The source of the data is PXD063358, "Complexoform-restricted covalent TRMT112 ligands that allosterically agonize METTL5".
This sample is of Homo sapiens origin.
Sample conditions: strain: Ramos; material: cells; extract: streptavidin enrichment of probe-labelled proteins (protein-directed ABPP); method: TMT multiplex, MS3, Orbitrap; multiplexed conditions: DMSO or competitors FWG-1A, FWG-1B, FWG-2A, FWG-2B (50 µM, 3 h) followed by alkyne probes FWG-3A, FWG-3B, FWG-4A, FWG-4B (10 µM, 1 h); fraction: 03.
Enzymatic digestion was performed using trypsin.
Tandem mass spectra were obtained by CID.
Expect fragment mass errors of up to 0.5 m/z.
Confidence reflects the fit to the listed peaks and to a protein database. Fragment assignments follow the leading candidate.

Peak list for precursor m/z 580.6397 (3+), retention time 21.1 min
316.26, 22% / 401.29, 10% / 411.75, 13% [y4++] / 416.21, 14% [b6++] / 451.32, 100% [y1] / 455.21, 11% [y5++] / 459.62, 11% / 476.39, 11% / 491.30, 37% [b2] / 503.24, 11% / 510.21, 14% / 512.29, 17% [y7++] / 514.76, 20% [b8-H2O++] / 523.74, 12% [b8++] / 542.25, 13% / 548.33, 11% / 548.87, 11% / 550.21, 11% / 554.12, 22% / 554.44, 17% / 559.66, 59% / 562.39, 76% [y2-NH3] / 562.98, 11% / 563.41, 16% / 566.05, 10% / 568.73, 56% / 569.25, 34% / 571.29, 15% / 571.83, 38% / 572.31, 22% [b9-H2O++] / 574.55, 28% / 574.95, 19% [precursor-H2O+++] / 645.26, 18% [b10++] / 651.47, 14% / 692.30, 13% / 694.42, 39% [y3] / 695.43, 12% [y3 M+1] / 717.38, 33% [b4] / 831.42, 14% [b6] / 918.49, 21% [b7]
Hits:
* [+304.2071]-GEPEGGSQDQK[+304.2071]: confident, 99%
Precursor mass error: -0.6 ppm | Explained intensity: 51% | Taxon: Homo sapiens | Precursor neutral mass: 1738.897 Da | Order taken from the database: G1-E2, P3-E4, D9-Q10